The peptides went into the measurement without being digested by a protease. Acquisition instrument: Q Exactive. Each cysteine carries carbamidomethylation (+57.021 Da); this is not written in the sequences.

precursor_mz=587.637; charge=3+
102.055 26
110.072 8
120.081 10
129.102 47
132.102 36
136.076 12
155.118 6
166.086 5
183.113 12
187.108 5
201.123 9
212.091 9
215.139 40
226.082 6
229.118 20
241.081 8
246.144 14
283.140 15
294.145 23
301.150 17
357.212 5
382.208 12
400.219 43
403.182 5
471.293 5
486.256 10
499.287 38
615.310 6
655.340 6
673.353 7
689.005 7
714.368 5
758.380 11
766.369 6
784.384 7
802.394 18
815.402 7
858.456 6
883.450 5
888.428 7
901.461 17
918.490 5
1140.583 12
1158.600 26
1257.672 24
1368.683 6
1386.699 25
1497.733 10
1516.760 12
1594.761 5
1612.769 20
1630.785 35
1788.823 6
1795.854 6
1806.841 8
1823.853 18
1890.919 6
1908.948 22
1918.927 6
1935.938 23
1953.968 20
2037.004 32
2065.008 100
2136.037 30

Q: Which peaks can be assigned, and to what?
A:
b4: 400.22
b5: 499.29
y1: 132.10
b11: 1158.60
imm E: 102.06
b13: 1386.70
b12: 1257.67
b15-17: 1612.77
y2-17: 229.12
b8: 802.39
b3: 301.15
b9: 901.46
b3-18: 283.14
y2: 246.14
b4-18: 382.21
b11-18: 1140.58
b14^2: 758.38
int EVKE: 486.26
b14-18: 1497.73
b7: 673.35
b8-18: 784.38
b15^2: 815.40
b7-18: 655.34
a5: 471.29
int VSSE: 403.18
int EVK: 357.21
b9-18: 883.45

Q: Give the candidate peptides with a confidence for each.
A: DGKVVSSEVKEVEENI
ID confidence: very high

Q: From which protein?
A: Keratin, type I cytoskeletal 20 (KRT20, P35900), residues 409 to 424.

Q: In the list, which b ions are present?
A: b3, b4, b5, b7, b8, b9, b11, b12, b13, b14 and b15.